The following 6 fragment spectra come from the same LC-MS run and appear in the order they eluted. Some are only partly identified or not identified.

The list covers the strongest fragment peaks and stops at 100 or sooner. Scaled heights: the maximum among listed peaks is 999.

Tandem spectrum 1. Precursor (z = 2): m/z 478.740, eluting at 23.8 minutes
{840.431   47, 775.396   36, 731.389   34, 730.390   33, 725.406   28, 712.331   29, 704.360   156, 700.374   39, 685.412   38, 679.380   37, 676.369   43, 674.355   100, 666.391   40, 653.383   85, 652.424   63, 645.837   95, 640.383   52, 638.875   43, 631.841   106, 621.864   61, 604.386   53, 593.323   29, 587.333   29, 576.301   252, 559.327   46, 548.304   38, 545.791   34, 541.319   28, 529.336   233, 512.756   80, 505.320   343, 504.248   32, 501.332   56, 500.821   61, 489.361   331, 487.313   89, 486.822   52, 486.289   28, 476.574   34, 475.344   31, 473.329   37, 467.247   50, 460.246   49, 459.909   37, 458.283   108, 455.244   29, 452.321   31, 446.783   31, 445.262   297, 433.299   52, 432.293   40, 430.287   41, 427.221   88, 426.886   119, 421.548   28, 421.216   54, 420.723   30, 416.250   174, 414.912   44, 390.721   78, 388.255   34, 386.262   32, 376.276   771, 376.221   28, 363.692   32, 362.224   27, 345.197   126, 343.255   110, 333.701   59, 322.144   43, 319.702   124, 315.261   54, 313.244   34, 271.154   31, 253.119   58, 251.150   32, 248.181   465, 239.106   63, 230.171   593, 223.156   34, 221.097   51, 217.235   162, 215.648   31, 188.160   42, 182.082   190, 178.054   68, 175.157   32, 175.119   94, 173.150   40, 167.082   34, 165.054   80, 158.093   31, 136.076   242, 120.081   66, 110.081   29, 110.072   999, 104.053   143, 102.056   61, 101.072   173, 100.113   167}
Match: not identified
Observed mass: 955.465 Da

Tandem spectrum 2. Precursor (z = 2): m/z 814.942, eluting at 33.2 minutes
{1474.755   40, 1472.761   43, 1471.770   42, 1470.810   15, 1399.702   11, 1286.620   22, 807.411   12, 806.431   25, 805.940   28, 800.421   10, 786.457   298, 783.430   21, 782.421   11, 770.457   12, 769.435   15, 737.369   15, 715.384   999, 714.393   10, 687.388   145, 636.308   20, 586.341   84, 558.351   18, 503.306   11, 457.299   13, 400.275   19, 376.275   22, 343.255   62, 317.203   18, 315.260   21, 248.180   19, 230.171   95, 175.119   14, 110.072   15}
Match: [TMT6plex]-LGGEEVSVAC[Carbamidomethyl]K[TMT6plex] and a sodium ion in place of a proton (+21.982 Da), position not fixed by the fragments
Conf.: about even, 40%
Observed mass: 1627.869 Da
Peaks accounted for: 376.275 -> y(1) | 1286.620 -> y(10) | 343.255 -> b(1) | 400.275 -> b(2) | 457.299 -> b(3) | 586.341 -> b(4) | 737.369 -> b(5) | 315.260 -> a(1) | 805.940 -> parent-18(2+) | 806.431 -> parent-17(2+) | 230.171 -> whole tag

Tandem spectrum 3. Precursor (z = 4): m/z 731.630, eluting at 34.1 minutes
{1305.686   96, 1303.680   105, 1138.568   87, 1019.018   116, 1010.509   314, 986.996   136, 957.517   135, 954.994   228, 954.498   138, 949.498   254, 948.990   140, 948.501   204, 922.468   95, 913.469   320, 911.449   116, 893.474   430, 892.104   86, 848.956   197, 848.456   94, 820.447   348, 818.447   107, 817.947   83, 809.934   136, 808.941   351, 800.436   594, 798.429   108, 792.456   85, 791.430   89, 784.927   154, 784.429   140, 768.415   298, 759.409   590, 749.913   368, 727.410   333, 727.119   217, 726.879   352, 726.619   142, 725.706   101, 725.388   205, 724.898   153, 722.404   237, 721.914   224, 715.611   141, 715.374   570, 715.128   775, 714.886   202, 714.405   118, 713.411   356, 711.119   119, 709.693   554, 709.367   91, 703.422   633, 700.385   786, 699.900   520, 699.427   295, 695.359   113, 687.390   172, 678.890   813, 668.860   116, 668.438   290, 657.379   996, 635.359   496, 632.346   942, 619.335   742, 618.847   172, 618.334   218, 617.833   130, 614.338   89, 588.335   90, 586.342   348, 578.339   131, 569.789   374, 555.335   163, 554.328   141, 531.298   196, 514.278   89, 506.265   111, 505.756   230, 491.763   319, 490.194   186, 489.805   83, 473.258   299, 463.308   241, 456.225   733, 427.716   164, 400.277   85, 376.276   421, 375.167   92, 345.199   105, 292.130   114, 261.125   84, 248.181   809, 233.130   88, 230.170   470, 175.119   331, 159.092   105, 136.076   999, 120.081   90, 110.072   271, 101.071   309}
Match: [TMT6plex]-K[TMT6plex]TC[Carbamidomethyl]EEQTLSVPYNDYGDSK[TMT6plex] selected as M+2
Conf.: highly likely, 95%
Observed mass: 2922.491 Da (M+2 peak)
Peaks accounted for: 376.276 -> y(1) | 463.308 -> y(2) | 578.339 -> y(3) | 635.359 -> y(4) | 798.429 -> y(5) | 617.833 -> b(6)(2+) | 724.898 -> b(8)(2+) | 768.415 -> b(9)(2+) | 817.947 -> b(10)(2+) | 618.334 -> y(4)-17 | 759.409 -> b(9)-18(2+) | 808.941 -> b(10)-18(2+) | 726.619 -> parent-18(4+) | 726.879 -> parent-17(4+) | 101.071 -> immonium Q | 136.076 -> immonium Y | 230.170 -> whole tag | 619.335 -> y(4)-17+i | 818.447 -> b(10)(2+)+i

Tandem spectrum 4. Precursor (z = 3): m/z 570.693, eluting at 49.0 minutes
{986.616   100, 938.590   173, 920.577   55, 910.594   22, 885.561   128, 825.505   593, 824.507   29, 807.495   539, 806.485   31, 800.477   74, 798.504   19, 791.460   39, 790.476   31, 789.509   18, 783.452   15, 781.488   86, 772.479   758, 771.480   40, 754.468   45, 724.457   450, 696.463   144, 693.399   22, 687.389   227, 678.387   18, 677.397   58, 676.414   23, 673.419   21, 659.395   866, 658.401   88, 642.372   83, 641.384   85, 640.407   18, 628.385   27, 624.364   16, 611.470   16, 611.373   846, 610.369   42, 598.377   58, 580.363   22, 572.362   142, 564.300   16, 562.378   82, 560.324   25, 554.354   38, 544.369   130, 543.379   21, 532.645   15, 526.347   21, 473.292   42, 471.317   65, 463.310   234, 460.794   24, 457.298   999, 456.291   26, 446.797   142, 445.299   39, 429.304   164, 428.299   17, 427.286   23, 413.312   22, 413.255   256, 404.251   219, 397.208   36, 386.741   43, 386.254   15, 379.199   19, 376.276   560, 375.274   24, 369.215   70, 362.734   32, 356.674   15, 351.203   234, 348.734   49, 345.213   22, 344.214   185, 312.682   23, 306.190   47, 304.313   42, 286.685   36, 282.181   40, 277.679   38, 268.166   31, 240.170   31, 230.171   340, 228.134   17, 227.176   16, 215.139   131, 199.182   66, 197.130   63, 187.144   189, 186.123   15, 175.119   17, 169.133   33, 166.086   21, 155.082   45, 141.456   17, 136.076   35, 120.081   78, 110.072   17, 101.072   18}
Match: [TMT6plex]-NIPGITLLN[Ammonia-loss]VSK[TMT6plex]
Conf.: more likely than not, 75%
Observed mass: 1709.057 Da
Peaks accounted for: 376.276 -> y(1) | 463.310 -> y(2) | 562.378 -> y(3) | 659.395 -> y(4) | 772.479 -> y(5) | 386.741 -> y(5)(2+) | 885.561 -> y(6) | 986.616 -> y(7) | 456.291 -> y(11)(3+) | 344.214 -> b(1) | 457.298 -> b(2) | 554.354 -> b(3) | 611.373 -> b(4) | 724.457 -> b(5) | 825.505 -> b(6) | 938.590 -> b(7) | 445.299 -> y(2)-18 | 544.369 -> y(3)-18 | 641.384 -> y(4)-18 | 642.372 -> y(4)-17 | 754.468 -> y(5)-18 | 807.495 -> b(6)-18 | 920.577 -> b(7)-18 | 429.304 -> a(2) | 696.463 -> a(5) | 910.594 -> a(7) | 155.082 -> internal PG | 187.144 -> internal IT-28 | 197.130 -> internal IT-18 | 199.182 -> internal LL-28 | 215.139 -> internal IT | 227.176 -> internal LL | 268.166 -> internal IPG | 369.215 -> internal PGIT | 397.208 -> internal LN[Ammonia-loss]VS | 230.171 -> whole tag

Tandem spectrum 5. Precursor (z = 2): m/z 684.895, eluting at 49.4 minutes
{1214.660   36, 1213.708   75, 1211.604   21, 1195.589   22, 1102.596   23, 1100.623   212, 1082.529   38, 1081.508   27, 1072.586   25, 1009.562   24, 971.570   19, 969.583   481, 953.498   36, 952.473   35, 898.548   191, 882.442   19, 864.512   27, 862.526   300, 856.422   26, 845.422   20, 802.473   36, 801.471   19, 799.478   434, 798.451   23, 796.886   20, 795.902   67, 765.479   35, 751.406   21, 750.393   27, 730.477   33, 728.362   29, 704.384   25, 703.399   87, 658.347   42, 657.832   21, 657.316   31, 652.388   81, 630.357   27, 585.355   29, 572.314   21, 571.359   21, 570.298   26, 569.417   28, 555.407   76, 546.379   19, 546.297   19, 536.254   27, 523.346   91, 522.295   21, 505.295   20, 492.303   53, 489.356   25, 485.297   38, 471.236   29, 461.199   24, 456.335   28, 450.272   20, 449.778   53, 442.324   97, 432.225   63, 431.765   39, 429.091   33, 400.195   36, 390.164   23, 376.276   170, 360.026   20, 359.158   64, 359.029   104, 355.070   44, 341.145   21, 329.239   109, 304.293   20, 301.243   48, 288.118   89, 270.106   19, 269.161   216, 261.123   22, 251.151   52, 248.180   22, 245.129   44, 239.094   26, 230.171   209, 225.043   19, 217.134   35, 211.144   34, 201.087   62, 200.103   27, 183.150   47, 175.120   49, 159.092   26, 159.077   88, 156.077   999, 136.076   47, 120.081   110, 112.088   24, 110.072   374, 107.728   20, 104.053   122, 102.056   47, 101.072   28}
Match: [TMT6plex]-VILEDVAMLH
Conf.: almost certain, 99%
Observed mass: 1367.775 Da
Peaks accounted for: 156.077 -> y(1) | 269.161 -> y(2) | 471.236 -> y(4) | 329.239 -> b(1) | 442.324 -> b(2) | 555.407 -> b(3) | 799.478 -> b(5) | 898.548 -> b(6) | 969.583 -> b(7) | 1100.623 -> b(8) | 1213.708 -> b(9) | 251.151 -> y(2)-18 | 301.243 -> a(1) | 102.056 -> immonium E | 104.053 -> immonium M | 110.072 -> immonium H | 230.171 -> whole tag

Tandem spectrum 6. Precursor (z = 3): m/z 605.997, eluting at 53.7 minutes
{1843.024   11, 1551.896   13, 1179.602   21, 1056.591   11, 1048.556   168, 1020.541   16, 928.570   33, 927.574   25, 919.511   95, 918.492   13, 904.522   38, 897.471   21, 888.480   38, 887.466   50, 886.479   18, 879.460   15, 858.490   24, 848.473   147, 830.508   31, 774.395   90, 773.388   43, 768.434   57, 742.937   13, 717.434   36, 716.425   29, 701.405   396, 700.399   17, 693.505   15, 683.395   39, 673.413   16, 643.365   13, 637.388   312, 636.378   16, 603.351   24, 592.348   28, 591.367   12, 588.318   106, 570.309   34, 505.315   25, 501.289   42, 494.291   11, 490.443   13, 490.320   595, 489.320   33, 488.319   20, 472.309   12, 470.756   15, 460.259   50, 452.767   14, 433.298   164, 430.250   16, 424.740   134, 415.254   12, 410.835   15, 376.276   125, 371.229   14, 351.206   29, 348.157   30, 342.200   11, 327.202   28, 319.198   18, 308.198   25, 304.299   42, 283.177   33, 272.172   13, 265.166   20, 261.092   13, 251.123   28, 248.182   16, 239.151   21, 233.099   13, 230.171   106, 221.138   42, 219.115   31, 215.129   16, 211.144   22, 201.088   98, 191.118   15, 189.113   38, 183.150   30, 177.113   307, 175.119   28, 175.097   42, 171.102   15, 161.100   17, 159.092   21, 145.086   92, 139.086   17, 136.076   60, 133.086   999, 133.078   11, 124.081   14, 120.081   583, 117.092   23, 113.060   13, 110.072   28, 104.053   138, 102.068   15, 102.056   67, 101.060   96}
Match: [TMT6plex]-EAASLFAEMFGGK[TMT6plex]
Conf.: almost certain, 99%
Observed mass: 1814.969 Da
Peaks accounted for: 376.276 -> y(1) | 433.298 -> y(2) | 490.320 -> y(3) | 637.388 -> y(4) | 319.198 -> y(4)(2+) | 768.434 -> y(5) | 897.471 -> y(6) | 430.250 -> b(2) | 501.289 -> b(3) | 588.318 -> b(4) | 701.405 -> b(5) | 848.473 -> b(6) | 919.511 -> b(7) | 1048.556 -> b(8) | 1179.602 -> b(9) | 472.309 -> y(3)-18 | 879.460 -> y(6)-18 | 570.309 -> b(4)-18 | 683.395 -> b(5)-18 | 673.413 -> a(5) | 191.118 -> internal FA-28 | 201.088 -> internal AE | 219.115 -> internal FA | 261.092 -> internal EM | 348.157 -> internal FAE | 102.056 -> immonium E | 104.053 -> immonium M | 120.081 -> immonium F | 230.171 -> whole tag

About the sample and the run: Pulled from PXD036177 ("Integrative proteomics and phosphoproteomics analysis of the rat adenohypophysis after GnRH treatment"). Sample species: Rattus norvegicus. Sample conditions: material: adenohypophysis; multiplexed conditions: negative control and GnRH (gonadorelin) treated. Cleavage enzyme: trypsin. Peptides were fragmented with HCD and the spectra were recorded on Q Exactive HF.